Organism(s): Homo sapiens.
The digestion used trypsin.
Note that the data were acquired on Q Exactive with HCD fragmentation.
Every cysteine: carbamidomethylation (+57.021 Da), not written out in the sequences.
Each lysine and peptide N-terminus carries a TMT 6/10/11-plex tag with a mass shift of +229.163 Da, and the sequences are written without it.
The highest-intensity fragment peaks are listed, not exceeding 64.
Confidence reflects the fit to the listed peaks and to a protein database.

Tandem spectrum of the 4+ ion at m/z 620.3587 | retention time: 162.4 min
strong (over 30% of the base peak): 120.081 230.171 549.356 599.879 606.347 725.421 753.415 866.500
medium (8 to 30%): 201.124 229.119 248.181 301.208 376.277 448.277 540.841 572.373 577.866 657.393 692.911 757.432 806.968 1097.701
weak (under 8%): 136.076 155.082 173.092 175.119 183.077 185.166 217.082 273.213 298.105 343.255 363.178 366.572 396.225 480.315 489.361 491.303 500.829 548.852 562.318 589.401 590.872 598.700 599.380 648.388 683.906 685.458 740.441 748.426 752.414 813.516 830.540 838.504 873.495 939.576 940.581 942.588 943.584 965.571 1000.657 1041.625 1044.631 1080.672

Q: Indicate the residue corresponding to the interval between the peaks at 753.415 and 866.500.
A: The observed gap, 113.085, agrees with the residue mass of leucine or isoleucine (L/I), 113.084.

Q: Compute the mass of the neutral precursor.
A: The value is 2477.406 Da, the product of (m/z − 1.00728) and 4.

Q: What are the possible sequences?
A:
  AFTGFIVEADTPGIQIGRK - near certain, 99%

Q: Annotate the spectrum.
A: 120.081 = immonium F | 155.082 = int PG | 201.124 = int VE-CO | 217.082 = int DT | 229.119 = int VE | 230.171 = intact tag | 273.213 = a1 | 301.208 = b1 | 366.572 = y8+++ | 376.277 = y1 | 396.225 = int PGIQ | 448.277 = b2 | 500.829 = y7++ | 540.841 = y8-NH3++ | 549.356 = y8++ | 572.373 = y3-NH3 | 589.401 = y3 | 590.872 = y9-H2O++ | 599.879 = y9++ | 606.347 = b4 | 648.388 = y10-H2O++ | 657.393 = y10++ | 683.906 = y11-H2O++ | 685.458 = y4-NH3 | 692.911 = y11++ | 725.421 = a5 | 748.426 = y12-H2O++ | 753.415 = b5 | 757.432 = y12++ | 806.968 = y13++ | 813.516 = y5-NH3 | 830.540 = y5 | 838.504 = a6 | 866.500 = b6 | 965.571 = b7 | 1000.657 = y7 | 1080.672 = y8-NH3 | 1097.701 = y8

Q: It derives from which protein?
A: Medium-chain specific acyl-CoA dehydrogenase, mitochondrial (ACADM, P11310), residues 218 to 236.

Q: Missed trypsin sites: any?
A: 1 left uncut: after R18.

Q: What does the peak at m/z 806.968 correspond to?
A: What appears at m/z 806.968 is y13++, namely the last 13 residues (VEADTPGIQIGRK), charge 2+.